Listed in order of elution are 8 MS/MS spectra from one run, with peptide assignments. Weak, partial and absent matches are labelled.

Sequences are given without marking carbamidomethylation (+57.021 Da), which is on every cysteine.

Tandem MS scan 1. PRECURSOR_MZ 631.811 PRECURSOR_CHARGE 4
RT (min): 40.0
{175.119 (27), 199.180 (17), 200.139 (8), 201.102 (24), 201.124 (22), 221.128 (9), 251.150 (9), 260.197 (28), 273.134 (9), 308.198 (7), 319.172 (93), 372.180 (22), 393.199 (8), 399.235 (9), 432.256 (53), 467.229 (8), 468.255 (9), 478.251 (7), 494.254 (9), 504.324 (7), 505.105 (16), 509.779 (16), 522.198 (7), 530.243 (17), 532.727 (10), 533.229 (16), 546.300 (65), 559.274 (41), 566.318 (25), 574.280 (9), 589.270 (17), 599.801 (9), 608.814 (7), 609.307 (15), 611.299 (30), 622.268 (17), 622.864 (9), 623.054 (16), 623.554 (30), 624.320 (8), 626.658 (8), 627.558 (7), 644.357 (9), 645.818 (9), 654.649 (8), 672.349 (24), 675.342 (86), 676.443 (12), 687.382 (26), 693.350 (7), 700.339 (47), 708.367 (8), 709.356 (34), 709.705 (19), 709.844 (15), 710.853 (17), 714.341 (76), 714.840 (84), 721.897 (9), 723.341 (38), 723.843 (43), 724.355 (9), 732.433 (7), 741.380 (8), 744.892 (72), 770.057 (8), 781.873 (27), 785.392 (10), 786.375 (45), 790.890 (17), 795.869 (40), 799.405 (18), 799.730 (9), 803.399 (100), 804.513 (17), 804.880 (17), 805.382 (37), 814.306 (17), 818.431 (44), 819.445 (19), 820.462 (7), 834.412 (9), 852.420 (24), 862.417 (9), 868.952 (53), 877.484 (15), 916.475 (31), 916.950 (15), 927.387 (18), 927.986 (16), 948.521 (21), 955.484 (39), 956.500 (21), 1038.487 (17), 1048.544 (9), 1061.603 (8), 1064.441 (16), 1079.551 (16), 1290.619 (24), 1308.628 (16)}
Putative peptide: ESGEHYELHLLHYLQENLGSR
P(correct): 99%
PTMs: none | Share of listed intensity explained: 48% | Bond coverage: 11 of 20 | Residues whose order the peaks leave open: E1-S2, G3-H9, G19-S20
Peak assignments: 175.119 is y1+, 319.172 is y3+, 432.256 is y4+, 546.300 is y5+, 675.342 is y6+, 803.399 is y7+, 916.475 is y8+, 1079.551 is y9+, 608.814 is y10++, 721.897 is y12++, 770.057 is y19+++, 1308.628 is b11+, 723.341 is b12++, 804.880 is b13++, 785.392 is y7-H2O+, 786.375 is y7-NH3+, 393.199 is y7-H2O++, 599.801 is y10-H2O++, 522.198 is b5-H2O+, 814.306 is b7-H2O+, 927.387 is b8-H2O+, 1064.441 is b9-H2O+, 532.727 is b9-H2O++, 589.270 is b10-H2O++, 1290.619 is b11-H2O+, 645.818 is b11-H2O++, 714.341 is b12-H2O++, 795.869 is b13-H2O++, 852.420 is b14-H2O++, 916.950 is b15-NH3++, 1038.487 is b17-NH3++, 627.558 is parent-NH3++++, 251.150 is internal LH, 714.840 is b12-H2O++ 13C, 723.843 is b12++ 13C

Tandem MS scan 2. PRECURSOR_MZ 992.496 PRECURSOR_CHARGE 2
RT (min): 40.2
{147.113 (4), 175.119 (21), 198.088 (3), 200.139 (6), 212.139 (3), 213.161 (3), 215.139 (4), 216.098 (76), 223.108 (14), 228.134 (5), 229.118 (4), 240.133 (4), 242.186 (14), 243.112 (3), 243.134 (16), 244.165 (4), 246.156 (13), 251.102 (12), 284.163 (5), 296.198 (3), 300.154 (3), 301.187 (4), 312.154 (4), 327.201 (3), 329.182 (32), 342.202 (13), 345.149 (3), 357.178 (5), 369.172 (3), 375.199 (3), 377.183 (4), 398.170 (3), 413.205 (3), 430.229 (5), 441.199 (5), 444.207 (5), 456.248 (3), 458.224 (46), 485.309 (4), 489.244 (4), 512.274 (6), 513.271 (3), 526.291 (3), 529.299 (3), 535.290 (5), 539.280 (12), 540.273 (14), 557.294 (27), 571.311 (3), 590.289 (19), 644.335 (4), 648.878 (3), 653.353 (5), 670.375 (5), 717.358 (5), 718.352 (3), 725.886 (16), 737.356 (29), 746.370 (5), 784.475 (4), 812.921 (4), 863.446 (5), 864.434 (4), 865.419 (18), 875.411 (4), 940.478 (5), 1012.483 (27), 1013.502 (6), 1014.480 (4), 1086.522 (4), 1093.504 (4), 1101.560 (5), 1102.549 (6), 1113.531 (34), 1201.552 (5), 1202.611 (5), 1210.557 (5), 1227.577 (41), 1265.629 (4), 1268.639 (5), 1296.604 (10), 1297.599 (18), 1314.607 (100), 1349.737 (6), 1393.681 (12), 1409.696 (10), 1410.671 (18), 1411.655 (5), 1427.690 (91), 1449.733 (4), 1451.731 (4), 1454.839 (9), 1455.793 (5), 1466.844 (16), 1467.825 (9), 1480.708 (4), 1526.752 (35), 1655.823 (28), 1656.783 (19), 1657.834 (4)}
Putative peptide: TNIEVLSNTFQFTNEAR
P(correct): 99%
PTMs: none | Share of listed intensity explained: 69% | Bond coverage: 15 of 16 | Residues whose order the peaks leave open: T1-N2
Peak assignments: 175.119 is y1+, 246.156 is y2+, 375.199 is y3+, 489.244 is y4+, 590.289 is y5+, 737.356 is y6+, 865.419 is y7+, 1012.483 is y8+, 1113.531 is y9+, 1227.577 is y10+, 1314.607 is y11+, 1427.690 is y12+, 1526.752 is y13+, 216.098 is b2+, 329.182 is b3+, 458.224 is b4+, 557.294 is b5+, 670.375 is b6+, 1210.557 is y10-NH3+, 1296.604 is y11-H2O+, 1409.696 is y12-H2O+, 1410.671 is y12-NH3+, 198.088 is b2-H2O+, 312.154 is b3-NH3+, 441.199 is b4-NH3+, 539.280 is b5-H2O+, 540.273 is b5-NH3+, 653.353 is b6-NH3+, 1101.560 is b10-H2O+, 1102.549 is b10-NH3+, 301.187 is a3+, 430.229 is a4+, 529.299 is a5+, 200.139 is internal NI-CO, 213.161 is internal VL, 215.139 is internal IE-CO, 228.134 is internal NI, 229.118 is internal EV, 243.134 is internal IE, 342.202 is internal IEV, 357.178 is internal NIE, 377.183 is internal TFQ, 456.248 is internal NIEV

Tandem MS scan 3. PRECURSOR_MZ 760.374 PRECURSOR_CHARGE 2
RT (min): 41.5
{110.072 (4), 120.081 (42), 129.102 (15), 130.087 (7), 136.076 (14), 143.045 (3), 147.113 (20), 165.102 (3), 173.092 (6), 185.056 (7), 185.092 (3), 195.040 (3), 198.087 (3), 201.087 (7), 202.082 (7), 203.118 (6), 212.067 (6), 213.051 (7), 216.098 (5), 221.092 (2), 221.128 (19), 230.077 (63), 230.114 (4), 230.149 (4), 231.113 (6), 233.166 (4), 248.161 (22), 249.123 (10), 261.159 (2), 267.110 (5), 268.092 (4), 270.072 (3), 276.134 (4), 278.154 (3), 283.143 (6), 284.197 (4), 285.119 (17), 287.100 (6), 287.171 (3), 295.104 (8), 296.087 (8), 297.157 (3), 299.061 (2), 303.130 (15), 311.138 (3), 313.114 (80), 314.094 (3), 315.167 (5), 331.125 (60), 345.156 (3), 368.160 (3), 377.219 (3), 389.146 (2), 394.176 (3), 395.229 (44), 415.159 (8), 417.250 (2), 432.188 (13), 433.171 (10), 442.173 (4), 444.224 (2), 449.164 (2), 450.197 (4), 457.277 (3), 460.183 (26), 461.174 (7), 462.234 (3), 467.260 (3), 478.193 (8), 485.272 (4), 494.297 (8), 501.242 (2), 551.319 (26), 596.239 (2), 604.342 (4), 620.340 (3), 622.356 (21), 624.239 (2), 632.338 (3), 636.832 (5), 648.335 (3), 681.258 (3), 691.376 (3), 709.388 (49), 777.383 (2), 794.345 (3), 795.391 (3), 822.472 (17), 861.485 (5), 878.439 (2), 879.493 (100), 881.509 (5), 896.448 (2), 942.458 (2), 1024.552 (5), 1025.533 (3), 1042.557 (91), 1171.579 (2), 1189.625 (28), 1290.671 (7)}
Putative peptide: NN[Deamidated]TFYGLSAGVFTK
P(correct): 70%
Could also be: N[Deamidated]NTFYGLSAGVFTK, 30%
Too few site-determining ions to place the modification firmly.
Peak assignments for the first candidate: 147.113 is y1+, 248.161 is y2+, 395.229 is y3+, 494.297 is y4+, 551.319 is y5+, 622.356 is y6+, 709.388 is y7+, 822.472 is y8+, 879.493 is y9+, 1042.557 is y10+, 1189.625 is y11+, 1290.671 is y12+, 230.077 is b2+, 331.125 is b3+, 478.193 is b4+, 129.102 is y1-H2O+, 130.087 is y1-NH3+, 230.149 is y2-H2O+, 377.219 is y3-H2O+, 604.342 is y6-H2O+, 691.376 is y7-H2O+, 861.485 is y9-H2O+, 1024.552 is y10-H2O+, 1025.533 is y10-NH3+, 636.832 is y12-H2O++, 212.067 is b2-H2O+, 213.051 is b2-NH3+, 313.114 is b3-H2O+, 460.183 is b4-H2O+, 681.258 is b6-NH3+, 202.082 is a2+, 303.130 is a3+, 450.197 is a4+, 198.087 is internal SAG-H2O, 216.098 is internal SAG, 221.092 is internal YG, 221.128 is internal TF-CO, 231.113 is internal TF-H2O, 249.123 is internal TF, 283.143 is internal FY-CO, 311.138 is internal FY, 315.167 is internal SAGV, 368.160 is internal FYG, 120.081 is immonium F, 136.076 is immonium Y

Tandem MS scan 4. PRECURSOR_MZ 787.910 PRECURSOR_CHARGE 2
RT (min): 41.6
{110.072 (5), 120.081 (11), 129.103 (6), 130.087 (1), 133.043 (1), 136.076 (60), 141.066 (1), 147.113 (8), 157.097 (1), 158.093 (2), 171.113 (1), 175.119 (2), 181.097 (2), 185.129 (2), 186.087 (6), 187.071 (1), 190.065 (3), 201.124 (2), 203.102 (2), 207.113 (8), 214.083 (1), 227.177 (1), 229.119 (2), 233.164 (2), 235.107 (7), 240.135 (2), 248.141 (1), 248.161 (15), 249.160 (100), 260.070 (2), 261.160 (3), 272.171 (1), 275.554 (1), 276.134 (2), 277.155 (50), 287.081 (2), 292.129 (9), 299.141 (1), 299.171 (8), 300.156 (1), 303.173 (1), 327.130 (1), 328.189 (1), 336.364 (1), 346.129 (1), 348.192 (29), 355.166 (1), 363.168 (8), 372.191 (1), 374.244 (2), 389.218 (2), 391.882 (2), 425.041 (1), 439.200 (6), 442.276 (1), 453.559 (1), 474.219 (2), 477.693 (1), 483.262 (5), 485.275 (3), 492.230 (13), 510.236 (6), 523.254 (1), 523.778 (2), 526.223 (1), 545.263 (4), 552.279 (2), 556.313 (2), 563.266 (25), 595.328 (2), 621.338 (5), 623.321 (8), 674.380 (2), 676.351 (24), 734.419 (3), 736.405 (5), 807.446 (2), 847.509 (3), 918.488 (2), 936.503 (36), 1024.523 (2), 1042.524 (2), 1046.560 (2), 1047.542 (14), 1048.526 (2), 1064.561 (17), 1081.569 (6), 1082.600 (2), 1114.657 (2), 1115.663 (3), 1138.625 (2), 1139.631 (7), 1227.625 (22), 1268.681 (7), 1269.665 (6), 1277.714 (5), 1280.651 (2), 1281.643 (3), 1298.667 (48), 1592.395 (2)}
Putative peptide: YIAYQFLLAEDTK
P(correct): 99%
PTMs: none | Share of listed intensity explained: 78% | Bond coverage: 9 of 12 | Residues whose order the peaks leave open: Y1-I2, F6-L7, E10-D11
Peak assignments: 147.113 is y1+, 248.161 is y2+, 492.230 is y4+, 563.266 is y5+, 676.351 is y6+, 936.503 is y8+, 1064.561 is y9+, 1227.625 is y10+, 1298.667 is y11+, 277.155 is b2+, 348.192 is b3+, 129.103 is y1-H2O+, 130.087 is y1-NH3+, 474.219 is y4-H2O+, 918.488 is y8-H2O+, 1046.560 is y9-H2O+, 1047.542 is y9-NH3+, 523.778 is y9-H2O++, 1280.651 is y11-H2O+, 1281.643 is y11-NH3+, 249.160 is a2+, 185.129 is internal IA, 207.113 is internal AY-CO, 227.177 is internal LL, 233.164 is internal FL-CO, 235.107 is internal AY, 248.141 is internal QF-CO, 261.160 is internal FL, 276.134 is internal QF, 292.129 is internal YQ, 363.168 is internal AYQ, 374.244 is internal FLL, 389.218 is internal QFL, 439.200 is internal YQF, 510.236 is internal AYQF, 552.279 is internal YQFL, 120.081 is immonium F, 136.076 is immonium Y

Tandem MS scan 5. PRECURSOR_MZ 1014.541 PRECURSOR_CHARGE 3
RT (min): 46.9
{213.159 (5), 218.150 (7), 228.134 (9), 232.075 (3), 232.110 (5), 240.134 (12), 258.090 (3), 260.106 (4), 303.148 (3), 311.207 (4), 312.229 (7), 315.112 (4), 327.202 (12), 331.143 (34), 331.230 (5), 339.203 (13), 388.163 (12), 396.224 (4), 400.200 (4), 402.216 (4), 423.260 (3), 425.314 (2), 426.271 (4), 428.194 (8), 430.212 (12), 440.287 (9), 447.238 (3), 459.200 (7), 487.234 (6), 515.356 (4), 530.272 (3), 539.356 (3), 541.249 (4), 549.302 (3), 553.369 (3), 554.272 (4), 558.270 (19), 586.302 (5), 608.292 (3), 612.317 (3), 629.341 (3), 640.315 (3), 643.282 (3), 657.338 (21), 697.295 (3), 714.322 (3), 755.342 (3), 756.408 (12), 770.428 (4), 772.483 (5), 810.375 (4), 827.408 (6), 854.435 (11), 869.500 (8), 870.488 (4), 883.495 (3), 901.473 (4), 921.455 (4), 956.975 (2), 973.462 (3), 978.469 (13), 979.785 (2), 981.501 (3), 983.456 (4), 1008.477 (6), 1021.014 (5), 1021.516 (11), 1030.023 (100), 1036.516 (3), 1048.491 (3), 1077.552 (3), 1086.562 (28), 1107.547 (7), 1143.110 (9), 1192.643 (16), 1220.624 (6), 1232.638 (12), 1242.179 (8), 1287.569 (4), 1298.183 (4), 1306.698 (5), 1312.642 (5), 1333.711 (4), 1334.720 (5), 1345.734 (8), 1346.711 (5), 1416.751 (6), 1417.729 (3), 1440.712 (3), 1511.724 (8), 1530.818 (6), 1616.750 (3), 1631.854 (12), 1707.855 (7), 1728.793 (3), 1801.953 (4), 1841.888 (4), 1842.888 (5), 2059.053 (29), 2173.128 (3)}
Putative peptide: VACVQVVIIPCGITNALSEEDKEALIAK selected as M+1
P(correct): 90%
PTMs: only the fixed ones | Share of listed intensity explained: 69% | Bond coverage: 18 of 27 | Residues whose order the peaks leave open: V1-C3, G12-I13, S18-D21, K22-E23, A24-L25, A27-K28
Peak assignments: 218.150 is y2+, 331.230 is y3+, 515.356 is y5+, 772.483 is y7+, 1232.638 is y11+, 1345.734 is y12+, 1416.751 is y13+, 1530.818 is y14+, 1631.854 is y15+, 1801.953 is y17+, 901.473 is y17++, 981.501 is y18++, 2059.053 is y19+, 1030.023 is y19++, 1086.562 is y20++, 1143.110 is y21++, 1192.643 is y22++, 1242.179 is y23++, 331.143 is b3+, 430.212 is b4+, 558.270 is b5+, 657.338 is b6+, 756.408 is b7+, 869.500 is b8+, 870.488 is y8-NH3+, 1021.014 is y19-H2O++, 1021.516 is y19-NH3++, 1077.552 is y20-H2O++, 541.249 is b5-NH3+, 640.315 is b6-NH3+, 303.148 is a3+, 402.216 is a4+, 530.272 is a5+, 629.341 is a6+, 213.159 is internal VI, 228.134 is internal VQ, 232.075 is internal AC, 232.110 is internal CV-CO, 258.090 is internal PC, 260.106 is internal CV, 312.229 is internal VVI, 315.112 is internal PCG, 327.202 is internal VQV, 388.163 is internal CVQ, 425.314 is internal VVII, 426.271 is internal VQVV, 428.194 is internal IPCG, 440.287 is internal QVVI, 459.200 is internal ACVQ, 487.234 is internal CVQV

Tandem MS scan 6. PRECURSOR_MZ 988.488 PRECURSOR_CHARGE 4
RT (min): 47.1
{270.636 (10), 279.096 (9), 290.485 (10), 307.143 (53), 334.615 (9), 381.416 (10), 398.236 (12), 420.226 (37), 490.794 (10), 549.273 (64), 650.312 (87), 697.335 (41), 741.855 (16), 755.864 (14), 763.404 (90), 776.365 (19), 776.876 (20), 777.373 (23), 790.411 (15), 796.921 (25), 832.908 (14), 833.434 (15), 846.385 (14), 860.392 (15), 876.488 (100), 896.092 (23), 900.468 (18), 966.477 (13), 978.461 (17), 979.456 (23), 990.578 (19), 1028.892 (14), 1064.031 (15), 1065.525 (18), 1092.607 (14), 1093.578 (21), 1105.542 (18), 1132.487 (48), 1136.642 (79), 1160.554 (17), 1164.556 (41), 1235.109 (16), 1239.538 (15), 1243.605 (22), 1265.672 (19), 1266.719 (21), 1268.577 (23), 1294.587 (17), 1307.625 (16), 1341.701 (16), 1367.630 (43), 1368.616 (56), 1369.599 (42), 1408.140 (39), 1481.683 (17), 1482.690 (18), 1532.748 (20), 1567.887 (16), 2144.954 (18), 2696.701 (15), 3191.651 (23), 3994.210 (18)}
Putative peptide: LSGHPNIVQFCSAASIGKEESDTGQAEFLLLTELCK selected as M+1
P(correct): 70%
Could also be: LSGHPNIVQFCSAASIGKEESDTGQ[Deamidated]AEFLLLTELCK, 20%
A deamidated peptide is hard to tell from a heavier isotope of the unmodified one.
Peak assignments for the first candidate: 307.143 is y2+, 420.226 is y3+, 549.273 is y4+, 650.312 is y5+, 763.404 is y6+, 876.488 is y7+, 1136.642 is y9+, 1265.672 is y10+, 1093.578 is b10+, 1482.690 is b14+, 741.855 is b14++, 1164.556 is b22++, 1243.605 is b24++, 1307.625 is b25++, 697.335 is b13-H2O++, 776.365 is b15-H2O++, 776.876 is b15-NH3++, 832.908 is b16-H2O++, 777.373 is b15-NH3++ 13C

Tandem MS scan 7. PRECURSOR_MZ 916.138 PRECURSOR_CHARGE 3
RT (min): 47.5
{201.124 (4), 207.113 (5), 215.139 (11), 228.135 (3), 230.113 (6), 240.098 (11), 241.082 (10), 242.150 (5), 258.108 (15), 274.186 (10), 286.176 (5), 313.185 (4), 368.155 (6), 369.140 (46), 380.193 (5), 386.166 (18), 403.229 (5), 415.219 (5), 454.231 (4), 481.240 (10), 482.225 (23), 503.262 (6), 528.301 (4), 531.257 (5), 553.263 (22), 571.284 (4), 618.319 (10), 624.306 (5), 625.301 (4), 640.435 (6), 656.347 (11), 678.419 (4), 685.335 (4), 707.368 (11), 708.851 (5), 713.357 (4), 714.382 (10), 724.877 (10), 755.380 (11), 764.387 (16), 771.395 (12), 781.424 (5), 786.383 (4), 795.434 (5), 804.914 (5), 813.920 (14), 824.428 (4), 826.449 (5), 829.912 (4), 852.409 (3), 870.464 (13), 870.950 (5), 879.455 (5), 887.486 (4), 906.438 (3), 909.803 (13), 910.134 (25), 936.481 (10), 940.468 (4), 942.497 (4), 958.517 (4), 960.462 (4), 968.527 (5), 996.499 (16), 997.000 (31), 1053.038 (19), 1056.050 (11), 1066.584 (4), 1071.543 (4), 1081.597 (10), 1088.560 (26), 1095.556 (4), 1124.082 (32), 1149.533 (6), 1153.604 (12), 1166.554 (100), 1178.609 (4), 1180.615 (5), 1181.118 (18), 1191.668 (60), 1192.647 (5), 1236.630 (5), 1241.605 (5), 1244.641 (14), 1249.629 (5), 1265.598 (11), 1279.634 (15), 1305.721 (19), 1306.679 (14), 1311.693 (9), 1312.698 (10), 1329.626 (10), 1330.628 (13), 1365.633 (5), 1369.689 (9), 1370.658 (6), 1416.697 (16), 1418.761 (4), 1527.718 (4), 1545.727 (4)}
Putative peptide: QEQLAAIYAVLEHLPEANHNSLER selected as M+1
P(correct): 90%
PTMs: none | Share of listed intensity explained: 57% | Bond coverage: 15 of 23 | Residues whose order the peaks leave open: Q1-E2, Y8-A9, P15-E16, A17-N18, N20-R24
Peak assignments: 618.319 is y5+, 755.380 is y6+, 940.468 is y8+, 1166.554 is y10+, 1279.634 is y11+, 1416.697 is y12+, 708.851 is y12++, 1545.727 is y13+, 829.912 is y14++, 879.455 is y15++, 996.499 is y17++, 1053.038 is y18++, 1088.560 is y19++, 1124.082 is y20++, 1180.615 is y21++, 1244.641 is y22++, 258.108 is b2+, 386.166 is b3+, 1149.533 is y10-NH3+, 1527.718 is y13-H2O+, 240.098 is b2-H2O+, 241.082 is b2-NH3+, 368.155 is b3-H2O+, 369.140 is b3-NH3+, 481.240 is b4-H2O+, 482.225 is b4-NH3+, 553.263 is b5-NH3+, 624.306 is b6-NH3+, 1311.693 is b12-H2O+, 724.877 is b13-H2O++, 781.424 is b14-H2O++, 230.113 is a2+, 909.803 is parent-H2O+++, 910.134 is parent-NH3+++, 201.124 is internal SL, 242.150 is internal QL, 313.185 is internal QLA, 380.193 is internal LEH, 997.000 is y17++ 13C, 1181.118 is y21++ 13C, 1312.698 is b12-H2O+ 13C

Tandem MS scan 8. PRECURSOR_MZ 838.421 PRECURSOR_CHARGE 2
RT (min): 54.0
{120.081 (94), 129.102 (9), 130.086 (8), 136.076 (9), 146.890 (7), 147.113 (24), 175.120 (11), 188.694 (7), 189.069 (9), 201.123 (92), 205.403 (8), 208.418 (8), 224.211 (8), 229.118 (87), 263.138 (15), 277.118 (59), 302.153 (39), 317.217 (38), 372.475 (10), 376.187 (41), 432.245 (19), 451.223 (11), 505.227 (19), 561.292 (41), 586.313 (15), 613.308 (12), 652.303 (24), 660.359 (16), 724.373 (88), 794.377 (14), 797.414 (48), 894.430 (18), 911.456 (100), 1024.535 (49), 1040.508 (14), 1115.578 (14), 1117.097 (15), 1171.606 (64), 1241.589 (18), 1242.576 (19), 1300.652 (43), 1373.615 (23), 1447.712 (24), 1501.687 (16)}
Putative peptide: DIFEFLNHVEDGLK
P(correct): 99%
PTMs: none | Share of listed intensity explained: 78% | Bond coverage: 11 of 13 | Residues whose order the peaks leave open: D1-I2, G12-L13
Peak assignments: 147.113 is y1+, 317.217 is y3+, 432.245 is y4+, 561.292 is y5+, 660.359 is y6+, 797.414 is y7+, 911.456 is y8+, 1024.535 is y9+, 1171.606 is y10+, 586.313 is y10++, 1300.652 is y11+, 1447.712 is y12+, 724.373 is y12++, 229.118 is b2+, 376.187 is b3+, 505.227 is b4+, 652.303 is b5+, 129.102 is y1-H2O+, 130.086 is y1-NH3+, 894.430 is y8-NH3+, 201.123 is a2+, 277.118 is internal FE, 120.081 is immonium F

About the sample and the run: Taxonomy: Homo sapiens. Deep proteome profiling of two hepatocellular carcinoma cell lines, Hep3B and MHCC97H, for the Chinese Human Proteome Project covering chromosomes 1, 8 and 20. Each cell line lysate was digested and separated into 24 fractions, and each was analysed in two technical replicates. Conditions of this sample: run type: fraction series; strain: Hep3B; material: cells; health: hepatocellular carcinoma; method: Q Exactive, data-dependent LC-MS/MS; fraction: fraction 12. The spectra were recorded with HCD fragmentation.